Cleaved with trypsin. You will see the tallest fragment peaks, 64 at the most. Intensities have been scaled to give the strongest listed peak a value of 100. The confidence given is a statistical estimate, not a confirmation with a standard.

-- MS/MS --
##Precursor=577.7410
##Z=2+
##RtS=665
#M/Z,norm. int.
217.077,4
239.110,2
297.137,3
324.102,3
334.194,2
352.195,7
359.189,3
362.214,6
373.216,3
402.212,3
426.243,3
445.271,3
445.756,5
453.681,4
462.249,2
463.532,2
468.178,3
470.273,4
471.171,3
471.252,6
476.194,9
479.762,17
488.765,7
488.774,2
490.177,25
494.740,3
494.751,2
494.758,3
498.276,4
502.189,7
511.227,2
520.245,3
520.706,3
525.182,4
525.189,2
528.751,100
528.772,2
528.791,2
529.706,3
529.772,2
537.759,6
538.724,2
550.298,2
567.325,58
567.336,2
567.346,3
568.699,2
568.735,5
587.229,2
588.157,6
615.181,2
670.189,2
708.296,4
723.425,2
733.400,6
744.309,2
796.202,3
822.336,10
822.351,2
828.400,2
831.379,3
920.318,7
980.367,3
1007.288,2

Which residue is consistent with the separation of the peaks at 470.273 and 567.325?
The gap comes to 97.052. The residue that fits is proline (P), residue mass 97.053.

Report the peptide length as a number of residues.
It has 9 residues.

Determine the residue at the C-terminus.
Arginine, written R.

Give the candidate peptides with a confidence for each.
{"RS(+79.97)PS(+79.97)PPPTR": "almost certain, 99%"}

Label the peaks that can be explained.
- b(2), 324.10
- y(3), 373.22
- y(4), 470.27
- b(4)-H3PO4, 490.18
- parent-H3PO4++, 528.75
- y(5)-NH3, 550.30
- y(5), 567.33
- parent-H2O++, 568.74
- b(5)-H3PO4, 587.23
- b(4), 588.16
- y(7)-H3PO4, 733.40
- y(7), 831.38
- b(8), 980.37